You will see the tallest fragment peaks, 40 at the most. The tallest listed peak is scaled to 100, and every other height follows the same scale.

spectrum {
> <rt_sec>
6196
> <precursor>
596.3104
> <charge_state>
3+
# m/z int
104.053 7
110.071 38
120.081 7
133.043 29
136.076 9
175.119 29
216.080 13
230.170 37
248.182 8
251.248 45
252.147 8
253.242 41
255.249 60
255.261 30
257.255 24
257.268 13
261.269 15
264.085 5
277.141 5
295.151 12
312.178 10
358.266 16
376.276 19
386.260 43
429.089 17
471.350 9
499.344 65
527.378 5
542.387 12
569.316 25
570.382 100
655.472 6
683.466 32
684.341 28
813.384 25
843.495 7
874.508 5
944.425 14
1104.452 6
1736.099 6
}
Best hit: [TMT6plex]-GVIALC[Carbamidomethyl]MEDGSIHR
Estimated confidence: almost certain
Mods: a TMT 6/10/11-plex tag on the N-terminus and carbamidomethylation on C6 | Elemental formula: C72[13C]4H128N21[15N]O23S2 | Theoretical neutral mass: 1785.9069 Da | Precursor mass error: +1.4 ppm | Cleavages seen: 10 of 13 | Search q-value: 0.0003 | Source protein: Succinate dehydrogenase [ubiquinone] flavoprotein subunit, mitochondrial (A0A3Q2DQ87) | Organism: Cyprinodon variegatus | Precursor neutral mass: 1785.909 Da
Matched peaks:
175.119  y1
312.178  y2
569.316  y5
684.341  y6
813.384  y7
944.425  y8
1104.452  y9
386.260  b2
499.344  b3
570.382  b4
683.466  b5
843.495  b6
295.151  y2-NH3
358.266  a2
471.350  a3
542.387  a4
655.472  a5
104.053  M immonium
110.071  H immonium
133.043  C(cam) immonium
230.170  intact tag

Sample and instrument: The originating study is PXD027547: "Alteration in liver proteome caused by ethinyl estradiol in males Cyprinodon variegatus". Sample source (organism): Cyprinodon variegatus. Sample details: run type: fraction series; material: liver; sex: male; TMT mix: 5 ethinyl estradiol 100 ng/L pools and 5 solvent control (DMSO) pools; time: 7 days exposure. Digest: trypsin. Note that the instrument was LTQ Orbitrap Elite.